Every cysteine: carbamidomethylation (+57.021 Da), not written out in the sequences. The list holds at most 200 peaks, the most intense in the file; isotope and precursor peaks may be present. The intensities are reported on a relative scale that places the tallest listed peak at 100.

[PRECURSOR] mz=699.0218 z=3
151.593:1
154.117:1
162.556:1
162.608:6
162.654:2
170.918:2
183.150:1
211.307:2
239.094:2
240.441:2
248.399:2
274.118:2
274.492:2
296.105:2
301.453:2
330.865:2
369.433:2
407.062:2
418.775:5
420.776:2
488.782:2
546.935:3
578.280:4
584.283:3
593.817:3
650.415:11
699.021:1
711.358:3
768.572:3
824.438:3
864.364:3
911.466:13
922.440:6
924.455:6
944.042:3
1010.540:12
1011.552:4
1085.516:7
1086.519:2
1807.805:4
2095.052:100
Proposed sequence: [Acetyl]-ACARPLISVYSEKGETSGK, 0.90
Chemical formula: C89H147N25O31S
Precursor error: +1.0 ppm
Backbone bonds with an ion: 6 of 18
Observed mass: 2094.044 Da
Order not fixed by the main ion series: A1-L6, S11-K13, G14-K19
Assignments: 578.28 is y(6)+, 922.44 is y(9)+, 1085.52 is y(10)+, 711.36 is b(6)+, 824.44 is b(7)+, 911.47 is b(8)+, 1010.54 is b(9)+, 584.28 is y(11)-NH3++, 699.02 is precursor+++, 2095.05 is precursor+, 1011.55 is b(9)+ 13C, 1086.52 is y(10)+ 13C

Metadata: The sample analysed here came from Carassius carassius. Recorded for this sample: material: brain; extract: phosphopeptides (TiO2 enrichment). The protein sample was treated with trypsin for digestion. The mass spectrometer used for acquisition was Q Exactive.